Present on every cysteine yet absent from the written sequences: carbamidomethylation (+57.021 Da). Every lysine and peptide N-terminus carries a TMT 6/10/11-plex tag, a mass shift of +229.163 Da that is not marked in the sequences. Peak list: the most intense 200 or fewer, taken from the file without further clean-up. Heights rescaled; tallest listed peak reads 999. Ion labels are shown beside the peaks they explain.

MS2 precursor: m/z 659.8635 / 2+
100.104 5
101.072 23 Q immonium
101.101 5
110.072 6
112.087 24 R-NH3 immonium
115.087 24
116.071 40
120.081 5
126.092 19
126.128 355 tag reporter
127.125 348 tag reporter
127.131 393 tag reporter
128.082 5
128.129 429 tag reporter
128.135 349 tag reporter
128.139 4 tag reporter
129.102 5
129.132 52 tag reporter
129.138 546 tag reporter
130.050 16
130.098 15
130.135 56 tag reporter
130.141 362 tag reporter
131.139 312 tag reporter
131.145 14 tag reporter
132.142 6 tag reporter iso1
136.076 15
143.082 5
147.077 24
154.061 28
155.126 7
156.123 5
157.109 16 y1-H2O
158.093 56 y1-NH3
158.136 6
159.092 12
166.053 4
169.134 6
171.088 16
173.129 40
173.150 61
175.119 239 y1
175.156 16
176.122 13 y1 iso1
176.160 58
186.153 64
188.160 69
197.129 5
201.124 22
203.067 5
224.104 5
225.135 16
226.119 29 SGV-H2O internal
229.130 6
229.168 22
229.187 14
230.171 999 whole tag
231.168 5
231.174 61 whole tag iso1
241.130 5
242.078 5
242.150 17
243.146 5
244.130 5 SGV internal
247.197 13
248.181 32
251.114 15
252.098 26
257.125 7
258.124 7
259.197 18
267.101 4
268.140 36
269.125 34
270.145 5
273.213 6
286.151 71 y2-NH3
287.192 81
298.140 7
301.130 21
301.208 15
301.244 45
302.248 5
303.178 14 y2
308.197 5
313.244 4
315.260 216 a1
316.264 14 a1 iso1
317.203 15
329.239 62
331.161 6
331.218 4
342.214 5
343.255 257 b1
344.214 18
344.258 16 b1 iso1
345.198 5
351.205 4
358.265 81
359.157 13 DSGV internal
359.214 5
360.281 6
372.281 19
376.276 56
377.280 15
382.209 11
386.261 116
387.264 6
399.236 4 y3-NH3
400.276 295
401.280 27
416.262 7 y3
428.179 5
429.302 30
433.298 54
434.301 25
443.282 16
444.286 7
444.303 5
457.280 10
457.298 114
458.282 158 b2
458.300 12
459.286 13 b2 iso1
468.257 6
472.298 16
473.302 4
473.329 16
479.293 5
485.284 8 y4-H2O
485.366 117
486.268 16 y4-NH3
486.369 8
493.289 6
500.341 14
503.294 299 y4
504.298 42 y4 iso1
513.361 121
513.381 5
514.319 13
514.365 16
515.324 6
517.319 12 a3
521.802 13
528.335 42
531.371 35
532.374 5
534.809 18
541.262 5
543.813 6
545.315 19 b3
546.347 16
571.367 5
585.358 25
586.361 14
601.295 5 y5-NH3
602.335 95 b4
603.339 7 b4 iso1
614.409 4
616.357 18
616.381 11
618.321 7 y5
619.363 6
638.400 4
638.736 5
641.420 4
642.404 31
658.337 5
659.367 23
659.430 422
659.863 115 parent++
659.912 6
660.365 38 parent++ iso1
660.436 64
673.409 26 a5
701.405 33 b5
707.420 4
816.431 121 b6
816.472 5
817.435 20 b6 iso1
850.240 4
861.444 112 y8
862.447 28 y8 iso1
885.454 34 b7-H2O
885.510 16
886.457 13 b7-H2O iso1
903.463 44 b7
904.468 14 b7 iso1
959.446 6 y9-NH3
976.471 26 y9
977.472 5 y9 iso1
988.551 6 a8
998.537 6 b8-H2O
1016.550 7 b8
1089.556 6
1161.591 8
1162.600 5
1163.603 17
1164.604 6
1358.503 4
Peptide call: IDSGVDSLQR - confident
Modified residues: only the fixed ones; Molecular formula: C52[13C]4H96N15[15N]O20; Calculated monoisotopic mass: 1317.7091 Da; Mass error: +2.5 ppm; Explained intensity: 66%; Backbone bonds with an ion: 9 of 9; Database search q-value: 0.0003; Observed mass: 1317.712 Da

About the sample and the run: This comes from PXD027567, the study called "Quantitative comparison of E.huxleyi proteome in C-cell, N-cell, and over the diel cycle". The sample analysed here came from Emiliania huxleyi. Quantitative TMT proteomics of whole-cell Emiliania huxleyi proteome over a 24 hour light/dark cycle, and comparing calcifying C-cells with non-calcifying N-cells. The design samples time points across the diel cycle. Peptides were generated by digestion with trypsin. Peptides were fragmented with HCD and the spectra were recorded on Q Exactive HF.